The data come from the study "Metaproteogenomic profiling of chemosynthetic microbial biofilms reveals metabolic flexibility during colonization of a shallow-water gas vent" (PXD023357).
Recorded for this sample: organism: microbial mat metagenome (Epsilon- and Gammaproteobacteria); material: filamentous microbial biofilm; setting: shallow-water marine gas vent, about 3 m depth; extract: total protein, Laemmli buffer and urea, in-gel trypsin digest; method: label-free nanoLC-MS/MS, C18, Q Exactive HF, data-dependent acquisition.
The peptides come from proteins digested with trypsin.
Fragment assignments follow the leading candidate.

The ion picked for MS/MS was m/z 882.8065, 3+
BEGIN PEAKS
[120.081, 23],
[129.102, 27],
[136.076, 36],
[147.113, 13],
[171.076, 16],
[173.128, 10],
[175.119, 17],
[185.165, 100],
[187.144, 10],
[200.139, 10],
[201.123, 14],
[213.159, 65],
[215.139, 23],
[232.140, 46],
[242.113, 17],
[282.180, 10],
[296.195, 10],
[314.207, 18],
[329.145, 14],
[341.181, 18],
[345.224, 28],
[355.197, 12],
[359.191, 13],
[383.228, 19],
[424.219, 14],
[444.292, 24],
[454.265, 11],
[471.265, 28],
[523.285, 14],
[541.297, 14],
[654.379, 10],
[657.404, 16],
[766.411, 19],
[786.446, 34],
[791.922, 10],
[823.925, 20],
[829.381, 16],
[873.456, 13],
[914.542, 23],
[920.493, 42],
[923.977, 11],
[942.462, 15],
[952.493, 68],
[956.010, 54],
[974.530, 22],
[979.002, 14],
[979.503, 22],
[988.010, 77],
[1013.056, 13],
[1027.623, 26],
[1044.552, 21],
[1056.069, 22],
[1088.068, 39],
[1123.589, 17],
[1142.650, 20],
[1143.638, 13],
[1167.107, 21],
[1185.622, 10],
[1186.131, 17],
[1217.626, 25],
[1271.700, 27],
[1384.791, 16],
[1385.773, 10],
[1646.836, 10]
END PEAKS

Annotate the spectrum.
y1 = 175.119, y2 = 232.140, y3 = 345.224, y4 = 444.292, y6 = 657.404, y7 = 786.446, y8 = 914.542, y9 = 1027.623, y10 = 1142.650, y11 = 1271.700, y13²⁺ = 766.411, y14 = 1646.836, y14²⁺ = 823.925, y15²⁺ = 873.456, y16²⁺ = 923.977, y17²⁺ = 952.493, y18²⁺ = 988.010, y19²⁺ = 1044.552, y20²⁺ = 1088.068, y21²⁺ = 1123.589, y22²⁺ = 1167.107, y23²⁺ = 1217.626, b2 = 213.159, b3 = 314.207, y14-CH4SO²⁺ = 791.922, y17-CH4SO²⁺ = 920.493, y18-CH4SO²⁺ = 956.010, y18-H2O²⁺ = 979.002, y18-NH3²⁺ = 979.503, y20-CH4SO²⁺ = 1056.069, y23-CH4SO²⁺ = 1185.622, b3-H2O = 296.195, b4-H2O = 383.228, b5-H2O = 454.265, b6-H2O = 541.297, b7-H2O = 654.379, a2 = 185.165, internal SI-CO = 173.128, internal LT-CO = 187.144, internal SI = 201.123, internal LT = 215.139, internal SASI = 359.191, y23-CH4SO²⁺ M+1 = 1186.131

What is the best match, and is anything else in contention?
VLTSASIAGTVDM(+15.99)LEDLKENVVIGR, probability 0.99

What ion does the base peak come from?
The peak at m/z 185.165 belongs to a2, i.e. the first 2 residues (VL), charge 1+, minus CO.

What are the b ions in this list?
b2 and b3.